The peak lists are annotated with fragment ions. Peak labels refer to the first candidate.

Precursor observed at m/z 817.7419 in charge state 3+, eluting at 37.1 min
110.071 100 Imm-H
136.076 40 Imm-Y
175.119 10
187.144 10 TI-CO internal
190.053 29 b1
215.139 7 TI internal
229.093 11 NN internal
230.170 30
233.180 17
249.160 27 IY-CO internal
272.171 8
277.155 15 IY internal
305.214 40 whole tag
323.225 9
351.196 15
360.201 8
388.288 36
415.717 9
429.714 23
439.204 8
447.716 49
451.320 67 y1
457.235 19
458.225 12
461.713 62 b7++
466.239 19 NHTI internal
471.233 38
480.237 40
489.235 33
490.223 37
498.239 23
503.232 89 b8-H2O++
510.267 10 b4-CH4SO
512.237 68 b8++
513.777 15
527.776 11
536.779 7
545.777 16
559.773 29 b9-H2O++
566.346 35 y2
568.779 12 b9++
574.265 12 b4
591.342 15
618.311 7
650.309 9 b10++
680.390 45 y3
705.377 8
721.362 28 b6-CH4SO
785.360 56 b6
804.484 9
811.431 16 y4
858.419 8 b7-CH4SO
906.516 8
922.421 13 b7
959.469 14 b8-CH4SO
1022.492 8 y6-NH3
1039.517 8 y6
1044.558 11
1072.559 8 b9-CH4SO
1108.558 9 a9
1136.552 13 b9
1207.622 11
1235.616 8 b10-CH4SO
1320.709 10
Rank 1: (ac)-M(ox)DIRPNHTIYINNMNDK(tmtpro)
Estimated probability: 99%
Mods: acetylation on the N-terminus, oxidation on M1 and a TMTpro tag on K17; Chemical formula: C98[13C]7H168N28[15N]2O33S2; Mass error: +1.3 ppm; Intensity explained: 63%; Backbone bonds with an ion: 12 of 16; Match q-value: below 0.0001; Protein match: U2 small nuclear ribonucleoprotein B'' (SNRPB2, P08579)

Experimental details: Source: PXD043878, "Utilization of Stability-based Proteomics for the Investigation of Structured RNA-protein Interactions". The sample originates from Homo sapiens. Proteolytic enzyme: trypsin. Which instrument and fragmentation? Orbitrap Exploris 480 and HCD.